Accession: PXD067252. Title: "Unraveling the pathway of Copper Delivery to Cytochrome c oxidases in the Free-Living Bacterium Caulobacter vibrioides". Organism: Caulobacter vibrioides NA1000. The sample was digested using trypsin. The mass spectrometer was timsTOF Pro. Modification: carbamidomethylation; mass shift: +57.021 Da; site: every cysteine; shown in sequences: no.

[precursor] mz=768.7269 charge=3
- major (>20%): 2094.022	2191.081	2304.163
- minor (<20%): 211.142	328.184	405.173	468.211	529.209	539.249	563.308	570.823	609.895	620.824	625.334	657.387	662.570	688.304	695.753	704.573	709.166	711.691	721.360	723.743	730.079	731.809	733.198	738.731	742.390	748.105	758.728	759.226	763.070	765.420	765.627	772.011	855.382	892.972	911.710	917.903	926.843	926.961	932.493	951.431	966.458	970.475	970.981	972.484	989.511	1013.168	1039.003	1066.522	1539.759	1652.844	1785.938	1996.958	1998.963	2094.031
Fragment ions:
| m/z | ion |
|---|---|
| 211.142 | b2+ |
| 468.211 | int PPGSE |
| 539.249 | int PPGSEA |
| 563.308 | y9++ |
| 620.824 | y10++ |
| 765.420 | b8+ |
| 926.961 | y16++ |
| 966.458 | b18++ |
| 970.475 | y17++ |
| 970.981 | y17++ isotope |
| 1039.003 | y19-NH3++ |
| 1539.759 | y13+ |
| 1652.844 | y14+ |
| 1996.958 | y18+ |
| 2094.022 | y19+ |
| 2191.081 | y20+ |
| 2304.163 | precursor+ |
First choice: IPPGSEALPSDDRYQAAYVVR
Estimated confidence: 0.99
Modified residues: none
Intensity explained: 77%
Bonds covered: 10 of 20
Taxon: Caulobacter vibrioides
Neutral mass: 2303.159 Da
Stretches of unproven order: E6-A7, P9-D11, R13-Y18, V19-R21